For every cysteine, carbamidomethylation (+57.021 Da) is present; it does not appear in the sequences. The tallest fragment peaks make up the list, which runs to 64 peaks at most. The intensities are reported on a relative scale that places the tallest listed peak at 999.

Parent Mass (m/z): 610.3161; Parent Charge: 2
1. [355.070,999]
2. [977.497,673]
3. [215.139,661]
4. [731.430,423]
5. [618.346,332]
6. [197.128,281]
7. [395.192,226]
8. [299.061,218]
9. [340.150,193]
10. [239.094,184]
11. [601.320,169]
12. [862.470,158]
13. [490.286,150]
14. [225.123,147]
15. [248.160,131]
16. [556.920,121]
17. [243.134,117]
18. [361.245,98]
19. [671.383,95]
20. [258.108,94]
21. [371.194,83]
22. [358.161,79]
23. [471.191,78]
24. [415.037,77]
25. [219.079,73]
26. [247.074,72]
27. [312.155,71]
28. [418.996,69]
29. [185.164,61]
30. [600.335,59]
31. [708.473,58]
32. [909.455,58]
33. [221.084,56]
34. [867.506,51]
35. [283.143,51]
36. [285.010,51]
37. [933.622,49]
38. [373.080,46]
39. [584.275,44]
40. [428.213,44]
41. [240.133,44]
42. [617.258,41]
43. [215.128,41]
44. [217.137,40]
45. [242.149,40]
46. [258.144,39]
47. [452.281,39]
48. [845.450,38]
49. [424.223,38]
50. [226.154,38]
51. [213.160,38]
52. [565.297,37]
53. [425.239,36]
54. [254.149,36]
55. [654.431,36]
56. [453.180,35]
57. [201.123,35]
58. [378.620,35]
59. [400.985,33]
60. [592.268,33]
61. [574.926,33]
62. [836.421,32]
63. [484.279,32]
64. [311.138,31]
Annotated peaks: 248.160 (y2 +TK), 361.245 (y3 +L), 490.286 (y4 +E), 618.346 (y5 +Q), 731.430 (y6 +L), 862.470 (y7 +M), 977.497 (y8 +D), 243.134 (b2 +EI), 358.161 (b3 +D), 600.335 (y5-H2O), 845.450 (y7-NH3), 225.123 (b2-H2O), 340.150 (b3-H2O), 471.191 (b4-H2O), 584.275 (b5-H2O), 215.139 (a2), 219.079 (internal-DM-CO), 242.149 (internal-LQ), 247.074 (internal-DM), 258.108 (internal-QE), 371.194 (internal-LQE), 484.279 (internal-LQEL)
Candidate peptides:
1. EIDMLQELTK (confidence 99%)
Modified residues: none
Formula: C52H90N12O19S
Mass error: +0.9 ppm
Share of listed intensity explained: 50%
Cleavages seen: 7 of 9
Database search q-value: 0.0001
Taxon: Chaetomium thermophilum
Measured neutral mass: 1218.618 Da
Residues whose order the peaks leave open: E1-I2, T9-K10

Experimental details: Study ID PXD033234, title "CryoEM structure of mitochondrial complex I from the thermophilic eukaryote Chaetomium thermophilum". Source organism: Thermochaetoides thermophila. Experimental condition: material: purified mitochondrial complex I. The protease used was trypsin. MS/MS on Orbitrap Fusion Lumos, fragmentation by HCD.